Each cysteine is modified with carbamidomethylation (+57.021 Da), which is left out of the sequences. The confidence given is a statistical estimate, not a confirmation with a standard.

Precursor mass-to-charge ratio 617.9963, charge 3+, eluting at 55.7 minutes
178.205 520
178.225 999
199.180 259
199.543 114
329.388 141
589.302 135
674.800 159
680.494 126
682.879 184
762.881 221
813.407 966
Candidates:
1) LITCGTVEEK[GG]IYRR: 0.60
2) something unlisted: 0.40
Observed mass: 1850.967 Da
Explained peaks: 199.180 a2+, 682.879 y10++, 762.881 y11++, 813.407 y12++

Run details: Source organism: Homo sapiens. Sample details: strain: HEK293T; material: cells; genotype: mysterin RING finger and RZ finger mutant (H4014N/H4509A) overexpression; extract: K-ε-GG ubiquitin remnant peptide enrichment. Digestion of the proteins employed trypsin. Instrument: Orbitrap Fusion Lumos, HCD.